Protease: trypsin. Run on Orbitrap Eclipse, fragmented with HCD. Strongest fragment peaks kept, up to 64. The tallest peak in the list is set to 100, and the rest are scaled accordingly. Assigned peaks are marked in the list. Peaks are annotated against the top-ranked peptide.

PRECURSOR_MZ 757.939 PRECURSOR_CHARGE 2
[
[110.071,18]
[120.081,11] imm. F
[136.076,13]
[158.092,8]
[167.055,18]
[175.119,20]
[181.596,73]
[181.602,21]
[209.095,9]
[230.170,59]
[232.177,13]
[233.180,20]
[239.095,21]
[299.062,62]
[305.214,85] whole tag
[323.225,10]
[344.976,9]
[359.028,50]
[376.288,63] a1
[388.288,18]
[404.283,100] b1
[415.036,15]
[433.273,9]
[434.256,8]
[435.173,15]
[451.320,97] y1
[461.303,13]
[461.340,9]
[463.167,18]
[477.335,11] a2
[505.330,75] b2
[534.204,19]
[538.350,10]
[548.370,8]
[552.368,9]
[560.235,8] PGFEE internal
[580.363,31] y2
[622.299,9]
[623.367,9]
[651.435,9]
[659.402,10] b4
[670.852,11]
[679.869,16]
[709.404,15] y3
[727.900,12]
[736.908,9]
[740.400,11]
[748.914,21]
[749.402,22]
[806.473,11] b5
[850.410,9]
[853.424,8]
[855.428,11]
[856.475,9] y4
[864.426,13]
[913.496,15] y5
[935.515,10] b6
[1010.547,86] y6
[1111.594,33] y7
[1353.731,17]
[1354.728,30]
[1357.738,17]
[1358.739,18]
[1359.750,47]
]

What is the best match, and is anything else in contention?
[TMTpro]-VTPGFEEK[TMTpro] - 0.99